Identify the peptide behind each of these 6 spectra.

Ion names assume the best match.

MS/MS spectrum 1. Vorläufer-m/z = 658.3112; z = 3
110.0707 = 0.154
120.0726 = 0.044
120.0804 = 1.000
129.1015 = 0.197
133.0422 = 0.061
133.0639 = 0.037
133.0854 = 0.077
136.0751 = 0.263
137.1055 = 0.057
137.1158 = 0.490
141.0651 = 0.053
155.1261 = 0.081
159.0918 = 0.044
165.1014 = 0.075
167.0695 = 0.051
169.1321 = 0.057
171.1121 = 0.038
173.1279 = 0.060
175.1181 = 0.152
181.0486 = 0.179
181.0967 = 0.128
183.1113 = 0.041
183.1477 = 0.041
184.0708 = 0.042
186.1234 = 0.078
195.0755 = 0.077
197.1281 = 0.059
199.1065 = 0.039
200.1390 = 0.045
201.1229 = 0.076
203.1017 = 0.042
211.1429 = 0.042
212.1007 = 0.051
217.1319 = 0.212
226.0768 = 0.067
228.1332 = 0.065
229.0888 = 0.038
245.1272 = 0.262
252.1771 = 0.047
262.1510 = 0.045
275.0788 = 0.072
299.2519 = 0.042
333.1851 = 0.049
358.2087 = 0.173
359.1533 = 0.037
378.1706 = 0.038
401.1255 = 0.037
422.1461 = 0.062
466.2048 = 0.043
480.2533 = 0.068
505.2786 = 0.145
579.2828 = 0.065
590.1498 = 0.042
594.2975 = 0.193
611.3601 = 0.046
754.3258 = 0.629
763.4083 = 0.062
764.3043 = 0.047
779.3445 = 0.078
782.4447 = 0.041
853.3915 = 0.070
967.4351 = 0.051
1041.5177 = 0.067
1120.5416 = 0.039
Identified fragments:
ion	m/z
y1 +R	175.12
y2 +S	262.15
y3 +A	333.19
y4 +F	480.25
y5 +N	594.30
y6 +C[Carbamidomethyl]	754.33
y7 +V	853.39
y8 +N	967.44
b2 +PF	245.13
b3 +L	358.21
b4 +F	505.28
b6 +C[Carbamidomethyl]N	779.34
a2	217.13
NI-CO internal	200.14
NI internal	228.13
C[Carbamidomethyl]N internal	275.08
FC[Carbamidomethyl]N internal	422.15
immonium F	120.08
immonium C(cam)	133.04
Call: PFLFC[Carbamidomethyl]NINNVC[Carbamidomethyl]NFASR
Est. probability: 0.99
Other candidates: nothing close
Formula: C87H129N25O24S2
Bond coverage: 12 of 15
Precursor neutral mass: 1971.912 Da
Residues whose order the peaks leave open: P1-F2, C5-N6, I7-N8

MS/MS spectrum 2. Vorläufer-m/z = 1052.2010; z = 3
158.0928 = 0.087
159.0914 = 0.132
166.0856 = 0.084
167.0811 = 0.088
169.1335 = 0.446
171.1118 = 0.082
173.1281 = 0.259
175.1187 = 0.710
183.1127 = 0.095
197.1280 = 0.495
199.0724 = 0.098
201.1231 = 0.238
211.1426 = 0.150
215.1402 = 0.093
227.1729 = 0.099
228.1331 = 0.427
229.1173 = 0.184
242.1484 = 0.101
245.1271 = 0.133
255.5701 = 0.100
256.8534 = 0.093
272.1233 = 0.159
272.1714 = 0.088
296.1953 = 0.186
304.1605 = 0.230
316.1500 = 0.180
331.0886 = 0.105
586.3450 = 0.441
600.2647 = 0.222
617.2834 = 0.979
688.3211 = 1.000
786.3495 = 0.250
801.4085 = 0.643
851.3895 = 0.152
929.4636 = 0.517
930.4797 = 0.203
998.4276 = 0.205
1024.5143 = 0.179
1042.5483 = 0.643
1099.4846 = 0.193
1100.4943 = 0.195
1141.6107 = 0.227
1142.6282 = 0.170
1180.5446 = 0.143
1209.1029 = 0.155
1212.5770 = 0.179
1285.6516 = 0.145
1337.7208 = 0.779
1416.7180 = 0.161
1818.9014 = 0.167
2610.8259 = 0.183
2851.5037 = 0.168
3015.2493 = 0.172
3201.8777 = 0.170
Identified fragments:
ion	m/z
y1 +R	175.12
y2 +E	304.16
y5 +PSE	617.28
y6 +A	688.32
y7 +L	801.41
y8 +Q	929.46
y9 +L	1042.55
y10 +V	1141.61
y12 +PV	1337.72
b2 +SL	201.12
b3 +D	316.15
b10	1024.51
y1-NH3	158.09
y5-NH3	600.26
b2-H2O	183.11
a2	173.13
PV-CO internal	169.13
VA internal	171.11
PV internal	197.13
LD internal	229.12
LQ internal	242.15
PVV internal	296.20
Call: SLDSVANSIHSLFSEETPVVLQLAPSEER
Est. probability: 0.90
Other candidates: nothing close
Formula: C137H220N36O49
Bond coverage: 12 of 28
Precursor neutral mass: 3153.581 Da
Residues whose order the peaks leave open: S1-L2, S4-H10, S11-T17, P18-V19, P25-E27

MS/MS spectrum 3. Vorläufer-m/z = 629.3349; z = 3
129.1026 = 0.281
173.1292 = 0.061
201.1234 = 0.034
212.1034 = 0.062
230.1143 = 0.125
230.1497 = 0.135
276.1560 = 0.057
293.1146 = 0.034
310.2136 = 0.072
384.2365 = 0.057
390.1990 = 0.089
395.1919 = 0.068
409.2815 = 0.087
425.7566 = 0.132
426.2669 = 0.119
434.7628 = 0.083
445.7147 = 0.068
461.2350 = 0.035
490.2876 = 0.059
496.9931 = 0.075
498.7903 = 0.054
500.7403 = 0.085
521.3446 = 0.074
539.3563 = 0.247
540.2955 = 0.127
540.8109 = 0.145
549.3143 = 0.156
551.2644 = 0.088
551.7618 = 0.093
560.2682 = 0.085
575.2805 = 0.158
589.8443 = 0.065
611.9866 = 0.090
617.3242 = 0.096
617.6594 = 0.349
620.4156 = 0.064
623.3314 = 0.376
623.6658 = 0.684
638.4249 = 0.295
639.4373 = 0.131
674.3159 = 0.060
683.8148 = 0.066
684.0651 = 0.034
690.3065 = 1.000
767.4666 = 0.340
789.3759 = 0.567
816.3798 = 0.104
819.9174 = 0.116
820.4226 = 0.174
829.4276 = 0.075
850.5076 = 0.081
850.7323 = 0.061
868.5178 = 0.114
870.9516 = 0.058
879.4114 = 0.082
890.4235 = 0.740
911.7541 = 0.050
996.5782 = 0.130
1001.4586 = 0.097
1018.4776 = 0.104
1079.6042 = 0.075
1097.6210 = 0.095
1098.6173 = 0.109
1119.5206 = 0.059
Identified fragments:
ion	m/z
y2 +EK	276.16
y3 +N	390.20
y4 +A	461.24
y5 +N	575.28
y6 +D	690.31
y7 +V	789.38
y7^2	395.19
y8 +T	890.42
y8^2	445.71
y9 +Q	1018.48
y10 +T	1119.52
y10^2	560.27
b2 +KT	230.15
b4 +PV	426.27
b5 +L	539.36
b6 +V	638.42
b7 +E	767.47
b7^2	384.24
b8 +T	868.52
b8^2	434.76
b9 +Q	996.58
b9^2	498.79
b10 +T	1097.62
b10^2	549.31
y1-H2O	129.10
y9-NH3	1001.46
y9-H2O^2	500.74
y10-H2O^2	551.26
y15-H2O^2	819.92
b5-H2O	521.34
b6-H2O	620.42
b8-H2O	850.51
b8-H2O^2	425.76
b10-H2O	1079.60
b11-H2O^2	589.84
p-H2O^3	623.33
p-NH3^3	623.67
TV-CO internal	173.13
TV internal	201.12
TQ-H2O internal	212.10
TQ internal	230.11
PVL internal	310.21
PVLV internal	409.28
y10-H2O^2 iso1	551.76
y15-H2O^2 iso1	820.42
b10 iso1	1098.62
Call: KTPVLVETQTVDNANEK
Est. probability: 0.99
Other candidates: nothing close
Formula: C80H136N22O30
Bond coverage: 13 of 16
Precursor neutral mass: 1884.983 Da
Residues whose order the peaks leave open: K1-T2, P3-V4, E16-K17

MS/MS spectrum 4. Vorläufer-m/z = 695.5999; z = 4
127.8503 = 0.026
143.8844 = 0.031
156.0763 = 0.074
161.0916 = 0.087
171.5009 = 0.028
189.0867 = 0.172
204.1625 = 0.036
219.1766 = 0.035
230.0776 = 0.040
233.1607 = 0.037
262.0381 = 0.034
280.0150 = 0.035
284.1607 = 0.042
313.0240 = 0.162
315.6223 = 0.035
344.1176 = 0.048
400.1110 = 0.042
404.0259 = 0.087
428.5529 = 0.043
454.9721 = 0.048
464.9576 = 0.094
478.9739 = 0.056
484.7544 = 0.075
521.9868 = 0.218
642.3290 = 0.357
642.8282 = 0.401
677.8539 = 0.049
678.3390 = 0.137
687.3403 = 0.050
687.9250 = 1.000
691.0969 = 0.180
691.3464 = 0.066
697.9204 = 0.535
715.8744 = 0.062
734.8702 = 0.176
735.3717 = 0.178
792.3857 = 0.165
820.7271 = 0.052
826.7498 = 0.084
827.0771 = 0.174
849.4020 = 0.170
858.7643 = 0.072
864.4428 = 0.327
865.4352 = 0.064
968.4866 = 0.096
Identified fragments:
ion	m/z
y1 +H	156.08
y11^2	642.33
y11^3	428.55
y12^2 +A	677.85
y13^2 +N	734.87
y14^2 +D	792.39
y15^2 +N	849.40
b2 +TS	189.09
b9^2	484.75
b3-H2O	284.16
a2	161.09
p-NH3^4	691.10
NDN internal	344.12
y11^2 iso1	642.83
p-NH3^4 iso1	691.35
y13^2 iso1	735.37
Call: TSITLHISDINDNAPVFHQASYVVH with an M+1 precursor
Est. probability: 0.90
Other candidates: nothing close
Formula: C124H188N34O39
Bond coverage: 8 of 24
Precursor neutral mass: 2778.370 Da (M+1 peak)
Residues whose order the peaks leave open: T1-S2, I3-D9, P15-V24

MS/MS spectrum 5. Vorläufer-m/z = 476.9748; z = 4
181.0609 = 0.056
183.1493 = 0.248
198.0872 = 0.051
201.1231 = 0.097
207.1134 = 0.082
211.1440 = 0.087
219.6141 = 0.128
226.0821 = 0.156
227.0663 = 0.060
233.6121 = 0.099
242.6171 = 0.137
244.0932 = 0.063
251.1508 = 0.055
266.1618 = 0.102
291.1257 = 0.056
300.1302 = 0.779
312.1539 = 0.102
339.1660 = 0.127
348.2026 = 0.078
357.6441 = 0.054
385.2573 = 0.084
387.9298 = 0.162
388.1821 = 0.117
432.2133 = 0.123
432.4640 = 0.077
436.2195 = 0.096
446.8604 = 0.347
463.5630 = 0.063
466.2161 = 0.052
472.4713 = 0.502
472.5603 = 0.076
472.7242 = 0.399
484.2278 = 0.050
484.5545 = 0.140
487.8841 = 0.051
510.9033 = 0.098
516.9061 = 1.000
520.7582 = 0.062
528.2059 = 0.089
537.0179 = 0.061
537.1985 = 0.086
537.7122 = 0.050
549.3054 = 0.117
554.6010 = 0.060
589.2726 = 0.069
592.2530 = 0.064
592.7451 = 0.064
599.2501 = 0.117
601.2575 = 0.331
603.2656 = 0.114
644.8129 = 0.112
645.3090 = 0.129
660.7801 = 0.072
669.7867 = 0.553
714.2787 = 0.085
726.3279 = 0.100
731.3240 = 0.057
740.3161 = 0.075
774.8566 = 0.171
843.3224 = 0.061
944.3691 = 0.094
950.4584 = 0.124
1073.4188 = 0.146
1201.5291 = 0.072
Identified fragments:
ion	m/z
y4	484.23
y4^2	242.62
y5 +D	599.25
y5^2	300.13
y6 +D	714.28
y6^2	357.64
y7 +E	843.32
y8 +T	944.37
y9 +E	1073.42
y10^2 +K	601.26
y11^2 +H	669.79
y11^3	446.86
y12^2 +I	726.33
y12^3	484.55
y13^2 +P	774.86
y13^3	516.91
y13^4	387.93
y14^3 +I	554.60
b2 +QD	244.09
y4-H2O	466.22
y4-H2O^2	233.61
y5-H2O^2	291.13
y9-H2O^2	528.21
y10-H2O^2	592.25
y10-NH3^2	592.75
y11-H2O^2	660.78
b2-H2O	226.08
b2-NH3	227.07
b3-H2O	339.17
b5-H2O	549.31
b11-H2O^2	644.81
b11-NH3^2	645.31
p-H2O^4	472.47
IP-CO internal	183.15
IP internal	211.14
IH internal	251.15
HK internal	266.16
PIH internal	348.20
y13^4 iso1	388.18
p-H2O^4 iso1	472.72
Call: QDIPIHKETEDDRGHD
Est. probability: 0.99
Other candidates: nothing close
Formula: C78H121N25O31
Bond coverage: 11 of 15
Precursor neutral mass: 1903.870 Da
Residues whose order the peaks leave open: Q1-D2, R13-D16

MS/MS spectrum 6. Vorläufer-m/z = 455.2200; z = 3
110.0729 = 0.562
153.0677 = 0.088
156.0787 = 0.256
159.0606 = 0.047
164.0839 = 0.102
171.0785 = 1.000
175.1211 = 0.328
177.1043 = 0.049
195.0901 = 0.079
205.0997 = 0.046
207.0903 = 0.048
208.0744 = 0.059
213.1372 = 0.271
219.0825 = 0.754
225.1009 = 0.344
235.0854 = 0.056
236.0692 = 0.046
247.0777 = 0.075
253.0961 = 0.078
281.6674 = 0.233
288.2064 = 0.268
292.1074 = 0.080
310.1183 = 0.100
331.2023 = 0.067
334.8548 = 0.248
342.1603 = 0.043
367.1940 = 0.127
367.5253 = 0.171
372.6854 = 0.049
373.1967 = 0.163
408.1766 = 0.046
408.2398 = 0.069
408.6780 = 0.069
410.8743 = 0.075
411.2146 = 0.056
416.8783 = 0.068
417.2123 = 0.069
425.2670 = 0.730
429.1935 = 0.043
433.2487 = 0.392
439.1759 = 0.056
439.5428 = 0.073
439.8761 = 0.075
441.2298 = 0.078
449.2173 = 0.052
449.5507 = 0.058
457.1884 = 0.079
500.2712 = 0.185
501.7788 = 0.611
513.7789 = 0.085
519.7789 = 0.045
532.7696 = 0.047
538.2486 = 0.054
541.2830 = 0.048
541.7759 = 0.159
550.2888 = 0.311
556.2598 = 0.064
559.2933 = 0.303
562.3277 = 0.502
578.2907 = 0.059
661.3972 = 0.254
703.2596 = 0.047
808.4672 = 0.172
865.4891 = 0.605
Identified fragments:
ion	m/z
y1 +R	175.12
y2 +I	288.21
y3 +H	425.27
y3^2	213.14
y4 +H	562.33
y4^2	281.67
y5 +V	661.40
y5^2	331.20
y6 +F	808.47
y7 +G	865.49
y7^2	433.25
y8^2 +H	501.78
y8^3	334.85
y9^2 +N[Deamidated]	559.29
y9^3	373.20
y10^3 +M	416.88
b2 +DM	247.08
b6	703.26
y3-NH3	408.24
a2	219.08
p-H2O^3	449.22
p-NH3^3	449.55
GF-CO internal	177.10
HG internal	195.09
GF internal	205.10
N[Deamidated]H-CO internal	225.10
N[Deamidated]H internal	253.10
N[Deamidated]HG internal	310.12
HGF internal	342.16
HGFV internal	441.23
N[Deamidated]HGF internal	457.19
immonium H	110.07
y10^3 iso1	417.21
Call: DMN[Deamidated]HGFVHHIR
Est. probability: 0.99
Other candidates: nothing close
Formula: C59H86N20O16S
Bond coverage: 10 of 10
Precursor neutral mass: 1362.638 Da
Residues whose order the peaks leave open: none

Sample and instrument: The sample analysed here came from Homo sapiens. Acquired with HCD fragmentation.